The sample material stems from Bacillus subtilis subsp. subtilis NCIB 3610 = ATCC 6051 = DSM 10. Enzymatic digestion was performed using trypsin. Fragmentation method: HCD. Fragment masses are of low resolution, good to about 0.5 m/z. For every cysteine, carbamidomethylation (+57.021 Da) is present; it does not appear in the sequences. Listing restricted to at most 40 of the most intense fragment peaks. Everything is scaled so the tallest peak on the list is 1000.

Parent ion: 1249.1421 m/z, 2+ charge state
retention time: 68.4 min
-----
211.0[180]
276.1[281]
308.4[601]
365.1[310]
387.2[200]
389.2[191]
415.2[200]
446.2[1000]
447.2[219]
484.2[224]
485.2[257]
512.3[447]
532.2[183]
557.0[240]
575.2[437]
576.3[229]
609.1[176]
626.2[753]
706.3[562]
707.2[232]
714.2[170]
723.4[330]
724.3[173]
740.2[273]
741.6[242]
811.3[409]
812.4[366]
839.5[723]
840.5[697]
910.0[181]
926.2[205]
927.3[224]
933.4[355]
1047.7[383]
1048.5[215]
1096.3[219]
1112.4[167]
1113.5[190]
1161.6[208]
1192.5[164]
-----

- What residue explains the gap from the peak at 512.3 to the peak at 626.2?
  Taking the difference yields 113.9, in agreement with asparagine (N), residue mass 114.0.

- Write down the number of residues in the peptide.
  22 residues in total.

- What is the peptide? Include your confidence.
  PPIGFNNVSWQPLNNIMEGLTR
Reliability: confident, 99%

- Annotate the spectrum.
    276.1 y2
  365.1 b4
  389.2 y3
  446.2 y4
  447.2 y4 isotope
  484.2 a5
  512.3 b5
  575.2 y5
  609.1 b6-17
  626.2 b6
  706.3 y6
  707.2 y6 isotope
  723.4 b7-17
  724.3 b7-17 isotope
  740.2 b7
  811.3 a8
  839.5 b8
  933.4 y8
  1112.4 b10

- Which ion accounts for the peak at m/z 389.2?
  The ion at m/z 389.2 is y3, corresponding to the last 3 residues (LTR), charge 1+.